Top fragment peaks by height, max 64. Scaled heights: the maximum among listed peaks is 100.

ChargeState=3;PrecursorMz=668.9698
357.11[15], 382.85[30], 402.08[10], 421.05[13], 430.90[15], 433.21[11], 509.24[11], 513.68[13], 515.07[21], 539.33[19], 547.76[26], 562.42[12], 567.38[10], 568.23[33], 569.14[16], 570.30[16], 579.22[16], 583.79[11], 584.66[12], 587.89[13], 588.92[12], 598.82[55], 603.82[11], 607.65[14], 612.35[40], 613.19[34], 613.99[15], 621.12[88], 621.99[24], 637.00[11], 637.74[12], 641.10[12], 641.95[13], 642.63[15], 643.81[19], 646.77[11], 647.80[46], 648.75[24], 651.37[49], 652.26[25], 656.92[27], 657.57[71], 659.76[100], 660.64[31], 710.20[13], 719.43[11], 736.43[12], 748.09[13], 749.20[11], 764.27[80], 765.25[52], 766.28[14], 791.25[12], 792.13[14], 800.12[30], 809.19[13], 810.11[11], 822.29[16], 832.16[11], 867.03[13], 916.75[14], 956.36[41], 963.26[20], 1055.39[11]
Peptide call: EGNFDM(+15.99)VGNNM(+15.99)PVFFVR
Certainty: probable
Next best: none
Mods: oxidation on M6 and oxidation on M11
Formula: C88H129N23O27S2
Mass error: +0.3 ppm
Explained intensity: 28%
Taxon: Ceratopteris richardii
Stretches of unproven order: E1-M6, G8-N10, P12-V13, F14-R17
Peaks accounted for: 382.85 is y6++, 547.76 is b10++, 568.23 is y4+, 569.14 is y4+ isotope, 598.82 is y10++, 612.35 is b11-H2O++, 621.12 is b11++, 710.20 is b6+, 719.43 is b13++, 764.27 is y6+, 791.25 is b7-H2O+, 809.19 is b7+

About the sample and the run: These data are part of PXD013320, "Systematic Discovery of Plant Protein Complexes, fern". Sample origin: Ceratopteris richardii. Experimental condition: run type: fraction series; material: frond extract; extract: native extract, size exclusion chromatography. The digestion used trypsin. Spectra were acquired on Orbitrap Fusion. Fragment tolerance: 0.5 m/z.